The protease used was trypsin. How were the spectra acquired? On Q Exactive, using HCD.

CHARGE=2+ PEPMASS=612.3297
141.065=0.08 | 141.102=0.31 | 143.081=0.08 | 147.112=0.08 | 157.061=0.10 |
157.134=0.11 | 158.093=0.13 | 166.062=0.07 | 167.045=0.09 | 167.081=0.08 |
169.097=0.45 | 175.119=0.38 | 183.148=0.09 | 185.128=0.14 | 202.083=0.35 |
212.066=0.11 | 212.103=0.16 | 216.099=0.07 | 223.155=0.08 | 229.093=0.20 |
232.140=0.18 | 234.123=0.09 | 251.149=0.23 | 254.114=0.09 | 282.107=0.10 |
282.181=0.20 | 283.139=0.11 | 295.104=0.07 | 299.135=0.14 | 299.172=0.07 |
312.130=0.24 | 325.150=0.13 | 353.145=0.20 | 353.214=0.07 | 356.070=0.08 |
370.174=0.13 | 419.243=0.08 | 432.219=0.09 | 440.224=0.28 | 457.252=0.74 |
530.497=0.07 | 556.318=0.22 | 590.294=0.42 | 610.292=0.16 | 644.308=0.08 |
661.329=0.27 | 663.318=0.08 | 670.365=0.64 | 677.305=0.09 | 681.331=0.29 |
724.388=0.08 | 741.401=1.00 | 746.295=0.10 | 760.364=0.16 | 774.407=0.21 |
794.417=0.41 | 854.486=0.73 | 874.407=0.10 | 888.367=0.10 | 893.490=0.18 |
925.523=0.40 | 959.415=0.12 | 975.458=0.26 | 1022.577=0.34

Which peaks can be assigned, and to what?
175.12 is y1 +R, 457.25 is y4 +PNA, 556.32 is y5 +V, 670.37 is y6 +N, 741.40 is y7 +A, 854.49 is y8 +L, 925.52 is y9 +A, 1022.58 is y10 +P, 202.08 is b2 +SN, 299.14 is b3 +P, 370.17 is b4 +A, 158.09 is y1-NH3, 440.22 is y4-NH3, 282.11 is b3-NH3, 353.15 is b4-NH3, 141.10 is internal-PA-CO, 157.13 is internal-AL-CO, 169.10 is internal-PA, 185.13 is internal-AL, 212.10 is internal-NP, 282.18 is internal-PAL, 283.14 is internal-NPA, 299.17 is internal-LAN

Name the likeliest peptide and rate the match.
SNPALANVPNAR 99%
Probable second peptide in the scan: AADDKSANDAVLASAAEGR, charge 3, m/z 611.30; its peaks: 143.08 is b2, 232.14 is y2, 432.22 is y4, 590.29 is y6, 661.33 is y7, 774.41 is y8, 888.37 is b9